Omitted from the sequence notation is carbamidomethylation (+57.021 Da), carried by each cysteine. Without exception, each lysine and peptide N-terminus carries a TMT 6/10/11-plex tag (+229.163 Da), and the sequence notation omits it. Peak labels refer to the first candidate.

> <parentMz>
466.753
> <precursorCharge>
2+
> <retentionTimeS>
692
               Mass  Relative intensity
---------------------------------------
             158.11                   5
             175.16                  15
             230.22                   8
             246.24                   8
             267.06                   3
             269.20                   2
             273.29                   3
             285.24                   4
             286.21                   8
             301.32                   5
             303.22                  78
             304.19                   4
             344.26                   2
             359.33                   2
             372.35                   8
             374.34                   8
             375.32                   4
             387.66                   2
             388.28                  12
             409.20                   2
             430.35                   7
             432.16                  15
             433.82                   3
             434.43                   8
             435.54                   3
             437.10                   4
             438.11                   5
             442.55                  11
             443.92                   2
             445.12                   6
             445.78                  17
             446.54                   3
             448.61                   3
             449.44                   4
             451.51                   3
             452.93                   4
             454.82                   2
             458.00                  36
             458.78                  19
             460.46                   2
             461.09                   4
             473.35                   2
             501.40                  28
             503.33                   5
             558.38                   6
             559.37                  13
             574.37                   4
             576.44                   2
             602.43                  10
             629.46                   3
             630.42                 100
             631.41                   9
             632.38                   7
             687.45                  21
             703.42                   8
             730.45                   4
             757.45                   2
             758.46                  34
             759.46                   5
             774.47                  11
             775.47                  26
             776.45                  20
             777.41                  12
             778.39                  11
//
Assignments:
m/z 175.16: y1
m/z 246.24: y2
m/z 303.22: y3
m/z 374.34: y4
m/z 503.33: y5
m/z 301.32: b1
m/z 430.35: b2
m/z 559.37: b3
m/z 630.42: b4
m/z 687.45: b5
m/z 758.46: b6
m/z 158.11: y1-NH3
m/z 285.24: y3-H2O
m/z 286.21: y3-NH3
m/z 273.29: a1
m/z 602.43: a4
m/z 730.45: a6
m/z 458.00: parent-H2O^2
m/z 631.41: b4 isotope
m/z 759.46: b6 isotope
Best candidate: AEEAGAR
P(correct): 95%
Formula: C35[13C]4H66N11[15N]O14; Calculated monoisotopic mass: 931.4926 Da; Explained intensity: 55%; Backbone bonds with an ion: 6 of 6

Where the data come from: The sample was taken from Homo sapiens. Protein cleavage by trypsin. Fragmentation was carried out by CID, with Orbitrap Fusion Lumos as the instrument. The fragment scans are low resolution (about ±0.5 m/z).